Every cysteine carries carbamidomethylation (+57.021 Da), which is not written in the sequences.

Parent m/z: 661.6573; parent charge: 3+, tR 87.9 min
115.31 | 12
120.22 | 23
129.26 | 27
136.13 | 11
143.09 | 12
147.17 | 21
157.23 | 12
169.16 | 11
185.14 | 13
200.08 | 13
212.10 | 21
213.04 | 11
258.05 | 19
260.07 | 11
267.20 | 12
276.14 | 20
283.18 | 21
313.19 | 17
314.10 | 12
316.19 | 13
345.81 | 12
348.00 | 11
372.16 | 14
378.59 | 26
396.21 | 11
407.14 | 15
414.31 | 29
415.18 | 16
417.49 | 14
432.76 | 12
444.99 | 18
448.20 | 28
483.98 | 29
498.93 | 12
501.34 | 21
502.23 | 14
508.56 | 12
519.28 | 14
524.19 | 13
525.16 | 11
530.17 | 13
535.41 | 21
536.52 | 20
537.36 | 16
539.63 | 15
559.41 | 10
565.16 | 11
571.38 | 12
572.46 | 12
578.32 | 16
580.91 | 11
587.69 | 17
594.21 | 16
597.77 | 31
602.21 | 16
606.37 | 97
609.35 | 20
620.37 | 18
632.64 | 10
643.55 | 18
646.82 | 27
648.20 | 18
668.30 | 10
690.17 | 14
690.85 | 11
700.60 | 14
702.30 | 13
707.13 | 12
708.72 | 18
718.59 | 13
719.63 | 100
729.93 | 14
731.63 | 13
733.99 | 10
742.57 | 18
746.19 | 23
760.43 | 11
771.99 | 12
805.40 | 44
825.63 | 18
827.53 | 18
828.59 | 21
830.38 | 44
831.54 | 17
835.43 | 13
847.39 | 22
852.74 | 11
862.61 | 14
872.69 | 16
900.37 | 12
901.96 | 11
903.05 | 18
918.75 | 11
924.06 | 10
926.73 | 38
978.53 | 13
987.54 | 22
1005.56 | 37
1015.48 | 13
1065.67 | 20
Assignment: GKFDLEDLSMQLAQMEK (high, 99%)
Theoretical neutral mass: 1981.9489 Da
Error: +0.6 ppm
Intensity explained: 28%
Bonds covered: 11 of 16
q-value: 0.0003
Protein match: Signal recognition particle protein (ffh, A0AAX3WKD7)
Neutral mass: 1981.950 Da
Residues whose order the peaks leave open: G1-D4, L5-D7
Marked peaks:
  147.17 y1
  276.14 y2
  407.14 y3
  535.41 y4
  606.37 y5
  719.63 y6
  847.39 y7
  978.53 y8
  1065.67 y9
  448.20 b4
  805.40 b7
  1005.56 b9
  830.38 y7-17
  120.22 imm F
  831.54 y7-17+i

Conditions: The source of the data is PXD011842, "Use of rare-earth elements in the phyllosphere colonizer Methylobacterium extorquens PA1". The sample was obtained from Methylorubrum extorquens PA1. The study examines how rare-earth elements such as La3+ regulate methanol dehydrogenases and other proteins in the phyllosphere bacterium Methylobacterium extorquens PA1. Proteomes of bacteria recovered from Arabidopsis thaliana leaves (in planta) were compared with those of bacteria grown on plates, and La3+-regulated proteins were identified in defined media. Experimental condition: strain: PA1; material: bacterial cells. Cleavage enzyme: trypsin. Instrument used: Orbitrap Fusion. Fragmentation used: HCD. The fragment scans are low resolution (about ±0.5 m/z).